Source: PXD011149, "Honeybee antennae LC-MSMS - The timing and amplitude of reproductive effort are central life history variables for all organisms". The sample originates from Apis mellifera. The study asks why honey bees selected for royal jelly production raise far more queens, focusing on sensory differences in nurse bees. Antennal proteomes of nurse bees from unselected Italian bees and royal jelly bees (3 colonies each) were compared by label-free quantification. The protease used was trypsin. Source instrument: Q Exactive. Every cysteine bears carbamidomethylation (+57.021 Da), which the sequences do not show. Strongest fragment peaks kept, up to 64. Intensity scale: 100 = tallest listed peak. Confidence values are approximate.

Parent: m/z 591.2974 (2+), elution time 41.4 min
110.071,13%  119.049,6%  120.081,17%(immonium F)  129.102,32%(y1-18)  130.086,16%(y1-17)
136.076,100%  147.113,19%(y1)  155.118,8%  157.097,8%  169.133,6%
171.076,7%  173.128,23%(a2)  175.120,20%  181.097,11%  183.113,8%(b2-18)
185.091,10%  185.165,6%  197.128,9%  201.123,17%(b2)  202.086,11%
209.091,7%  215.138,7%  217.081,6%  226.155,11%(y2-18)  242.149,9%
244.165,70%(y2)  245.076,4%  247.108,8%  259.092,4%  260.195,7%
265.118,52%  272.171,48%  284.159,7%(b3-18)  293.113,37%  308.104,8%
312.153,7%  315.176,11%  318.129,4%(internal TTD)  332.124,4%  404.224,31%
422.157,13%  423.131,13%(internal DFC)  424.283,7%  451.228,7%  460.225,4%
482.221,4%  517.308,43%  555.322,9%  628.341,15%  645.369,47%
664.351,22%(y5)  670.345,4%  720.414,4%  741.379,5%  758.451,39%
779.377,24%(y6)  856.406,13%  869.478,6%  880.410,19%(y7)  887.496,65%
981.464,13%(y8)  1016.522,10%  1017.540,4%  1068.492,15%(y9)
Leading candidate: LSTTDFCIPK, near certain
Calculated monoisotopic mass: 1180.5798 Da
Precursor mass error: +0.4 ppm
Cleavages seen: 7 of 9
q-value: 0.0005
From protein: Cytochrome P450 6k1 (552418, A0A7M7R984)
Observed mass: 1180.580 Da